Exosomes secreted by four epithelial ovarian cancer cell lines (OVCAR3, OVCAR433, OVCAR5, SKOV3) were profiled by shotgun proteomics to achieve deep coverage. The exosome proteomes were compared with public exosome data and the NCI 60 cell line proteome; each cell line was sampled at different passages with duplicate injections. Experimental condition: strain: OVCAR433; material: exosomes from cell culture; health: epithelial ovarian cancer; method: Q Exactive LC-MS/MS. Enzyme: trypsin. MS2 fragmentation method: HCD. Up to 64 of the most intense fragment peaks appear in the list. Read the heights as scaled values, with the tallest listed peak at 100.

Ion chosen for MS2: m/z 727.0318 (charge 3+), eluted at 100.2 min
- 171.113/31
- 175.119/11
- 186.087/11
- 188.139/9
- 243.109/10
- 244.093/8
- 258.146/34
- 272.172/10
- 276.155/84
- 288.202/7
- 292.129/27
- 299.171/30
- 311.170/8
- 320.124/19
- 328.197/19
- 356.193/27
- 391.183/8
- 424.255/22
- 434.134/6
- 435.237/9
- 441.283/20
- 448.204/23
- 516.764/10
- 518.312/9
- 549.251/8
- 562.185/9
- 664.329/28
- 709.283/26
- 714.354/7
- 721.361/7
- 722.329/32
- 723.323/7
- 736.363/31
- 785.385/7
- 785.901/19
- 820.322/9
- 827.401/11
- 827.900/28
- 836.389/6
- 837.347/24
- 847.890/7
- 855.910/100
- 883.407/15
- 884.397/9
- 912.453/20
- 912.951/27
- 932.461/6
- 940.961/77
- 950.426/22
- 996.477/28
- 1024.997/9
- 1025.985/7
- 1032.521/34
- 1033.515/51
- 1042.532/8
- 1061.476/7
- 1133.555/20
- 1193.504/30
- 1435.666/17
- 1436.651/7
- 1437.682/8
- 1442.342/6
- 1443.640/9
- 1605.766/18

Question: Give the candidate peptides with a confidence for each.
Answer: LGQGIGPIHLNEIQC(+57.02)TGN(+0.98)EK [99%]

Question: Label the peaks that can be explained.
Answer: b2 (171.113), internal GQ (186.087), internal GQG (243.109), internal NE (244.093), y2-H2O (258.146), y2 (276.155), b3 (299.171), a4 (328.197), b4 (356.193), y3 (391.183), internal C(+57.02)TGN(+0.98) (434.134), y4 (448.204), y5 (549.251), y6 (709.283), parent-NH3+++ (721.361), y12++ (722.329), y7-NH3 (820.322), y14++ (827.401), y7 (837.347), y15++ (855.910), y16++ (912.453), y16++ 13C (912.951), y17++ (940.961), y8 (950.426), y18-NH3++ (996.477), y19-NH3++ (1024.997), y10 (1193.504), y12 (1443.640)